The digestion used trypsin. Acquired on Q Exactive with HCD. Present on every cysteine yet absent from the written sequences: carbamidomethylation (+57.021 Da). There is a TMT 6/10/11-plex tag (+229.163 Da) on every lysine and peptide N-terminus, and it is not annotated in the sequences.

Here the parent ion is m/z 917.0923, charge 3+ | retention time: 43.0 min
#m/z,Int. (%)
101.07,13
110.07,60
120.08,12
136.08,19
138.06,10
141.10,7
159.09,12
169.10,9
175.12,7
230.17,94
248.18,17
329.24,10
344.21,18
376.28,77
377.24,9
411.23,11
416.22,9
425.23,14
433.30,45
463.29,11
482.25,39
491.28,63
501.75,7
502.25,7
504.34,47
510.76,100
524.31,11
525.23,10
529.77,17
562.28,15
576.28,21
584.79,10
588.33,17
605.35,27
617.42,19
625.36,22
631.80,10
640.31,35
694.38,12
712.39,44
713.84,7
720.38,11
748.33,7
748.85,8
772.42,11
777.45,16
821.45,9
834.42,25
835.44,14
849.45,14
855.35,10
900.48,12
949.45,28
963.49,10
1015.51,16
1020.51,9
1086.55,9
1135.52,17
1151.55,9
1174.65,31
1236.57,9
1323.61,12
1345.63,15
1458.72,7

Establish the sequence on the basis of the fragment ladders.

Precursor (3+) at m/z 917.0923: neutral mass 2748.255 Da.

y series | from C-terminus | start H2O + H+ (19.018):
y1 376.28: +357.26 = K(+229.16)
y3 605.35: +229.07 = a gap, perhaps D + N
y4 720.38: +115.03 = D
y5 834.42: +114.04 = N
y6 949.45: +115.03 = D
y7 1135.52: +186.07 = W
y8 1236.57: +101.05 = T
y9 1323.61: +87.04 = S
MH+ minus the last y ion: 1425.65 = a stretch that the mass alone does not identify

Stepping through the b ions from the N-terminus, beginning from a proton (1.007):
b1 377.24: +376.23 = F with the terminal +229.16
b2 524.31: +147.07 = F
b3 625.36: +101.05 = T
b4 712.39: +87.03 = S
b5 849.45: +137.06 = H
b6 963.49: +114.04 = N
b7 1020.51: +57.02 = G
b8 1151.55: +131.04 = M

Given the precursor mass, the b ion at 1151.55 and the y ion at 1323.61 break bonds that are 275.11 apart: a gap, perhaps F + Q, or M(+15.99) + Q

What the steps support is FFTSHNGM[gap 275.11]STWDND[gap 229.07]K; they leave the rest open.

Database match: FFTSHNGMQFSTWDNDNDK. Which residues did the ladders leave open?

- QF: calculated 275.127, observed 275.11
- ND: calculated 229.070, observed 229.07
Its calculated mass is 2748.264 Da, and the precursor gives 2748.255.

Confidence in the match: 90%
Ion assignments: {"376.28": "y(1)", "605.35": "y(3)", "720.38": "y(4)", "834.42": "y(5)", "949.45": "y(6)", "1135.52": "y(7)", "1236.57": "y(8)", "1323.61": "y(9)", "377.24": "b(1)", "524.31": "b(2)", "625.36": "b(3)", "712.39": "b(4)", "849.45": "b(5)", "425.23": "b(5)++", "963.49": "b(6)", "482.25": "b(6)++", "1020.51": "b(7)", "510.76": "b(7)++", "1151.55": "b(8)", "576.28": "b(8)++", "640.31": "b(9)++", "713.84": "b(10)++", "694.38": "b(4)-H2O", "416.22": "b(5)-H2O++", "501.75": "b(7)-H2O++", "502.25": "b(7)-NH3++", "631.80": "b(9)-NH3++", "748.85": "b(11)-NH3++", "821.45": "a(5)", "101.07": "Q immonium", "110.07": "H immonium", "120.08": "F immonium", "159.09": "W immonium", "230.17": "intact tag"}